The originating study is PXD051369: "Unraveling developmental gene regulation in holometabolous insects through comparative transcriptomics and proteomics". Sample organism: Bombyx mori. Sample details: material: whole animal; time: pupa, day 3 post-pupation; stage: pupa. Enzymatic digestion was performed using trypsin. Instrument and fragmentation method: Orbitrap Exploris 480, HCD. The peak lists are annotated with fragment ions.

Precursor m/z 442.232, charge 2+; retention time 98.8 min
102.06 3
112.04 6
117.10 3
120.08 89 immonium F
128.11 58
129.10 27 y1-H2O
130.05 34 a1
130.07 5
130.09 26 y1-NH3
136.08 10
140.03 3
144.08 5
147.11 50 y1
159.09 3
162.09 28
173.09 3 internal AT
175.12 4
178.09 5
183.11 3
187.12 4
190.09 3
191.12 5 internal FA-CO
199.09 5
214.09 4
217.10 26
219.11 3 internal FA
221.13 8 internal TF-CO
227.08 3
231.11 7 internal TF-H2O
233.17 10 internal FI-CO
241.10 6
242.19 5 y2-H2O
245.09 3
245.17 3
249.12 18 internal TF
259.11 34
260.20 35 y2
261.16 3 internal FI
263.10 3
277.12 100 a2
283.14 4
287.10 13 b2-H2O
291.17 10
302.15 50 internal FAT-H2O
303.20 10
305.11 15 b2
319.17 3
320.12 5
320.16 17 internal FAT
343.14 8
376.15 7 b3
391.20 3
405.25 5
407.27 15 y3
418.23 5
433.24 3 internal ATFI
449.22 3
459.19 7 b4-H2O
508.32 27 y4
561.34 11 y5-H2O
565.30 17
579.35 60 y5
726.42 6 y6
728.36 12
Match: [+42.0106]-DFATFIK
Conf.: moderate, 80%
Could also be: none close
Neutral mass: 882.449 Da